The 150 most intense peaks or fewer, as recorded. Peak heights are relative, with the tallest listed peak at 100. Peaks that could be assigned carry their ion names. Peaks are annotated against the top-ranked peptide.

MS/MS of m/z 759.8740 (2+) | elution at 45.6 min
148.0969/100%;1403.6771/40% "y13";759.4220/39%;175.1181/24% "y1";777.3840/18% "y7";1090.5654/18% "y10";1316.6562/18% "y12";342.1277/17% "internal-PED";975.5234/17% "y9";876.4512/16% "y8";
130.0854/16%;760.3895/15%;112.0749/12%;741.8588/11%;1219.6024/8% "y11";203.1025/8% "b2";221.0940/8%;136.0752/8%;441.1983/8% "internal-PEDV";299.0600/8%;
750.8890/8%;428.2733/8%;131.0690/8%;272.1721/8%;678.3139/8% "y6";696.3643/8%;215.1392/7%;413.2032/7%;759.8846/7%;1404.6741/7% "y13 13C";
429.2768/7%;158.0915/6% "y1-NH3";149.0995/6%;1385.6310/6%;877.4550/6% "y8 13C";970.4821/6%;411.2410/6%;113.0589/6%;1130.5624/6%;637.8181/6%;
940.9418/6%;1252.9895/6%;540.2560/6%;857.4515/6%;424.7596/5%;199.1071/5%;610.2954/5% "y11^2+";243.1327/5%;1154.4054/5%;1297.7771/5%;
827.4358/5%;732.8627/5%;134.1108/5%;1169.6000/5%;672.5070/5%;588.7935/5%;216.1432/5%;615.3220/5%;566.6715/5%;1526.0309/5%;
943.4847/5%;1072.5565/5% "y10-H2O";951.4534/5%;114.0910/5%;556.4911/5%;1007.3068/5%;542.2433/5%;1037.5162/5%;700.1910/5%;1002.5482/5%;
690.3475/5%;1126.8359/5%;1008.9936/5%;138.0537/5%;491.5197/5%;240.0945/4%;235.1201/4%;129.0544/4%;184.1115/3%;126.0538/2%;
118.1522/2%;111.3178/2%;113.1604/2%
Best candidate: [+28.0313]-SSPEDVVVTNSSNR
Certainty: 0.90
Chemical formula: C61H103N19O26
Mass error: +0.8 ppm
From protein: Ankyrin-2 (Ank2, Q8C8R3)

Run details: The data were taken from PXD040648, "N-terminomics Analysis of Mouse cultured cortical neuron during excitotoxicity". Sampled organism(s): Mus musculus. Conditions of this sample: strain: C57BL/6; material: primary cortical neurons (embryonic, 7 days in vitro); medium: neurobasal medium with B27; extract: N-terminal peptide enrichment (TAILS); fraction: fraction 1. Protein digestion was performed with trypsin. The spectra come from LTQ Orbitrap, and fragmentation was by HCD.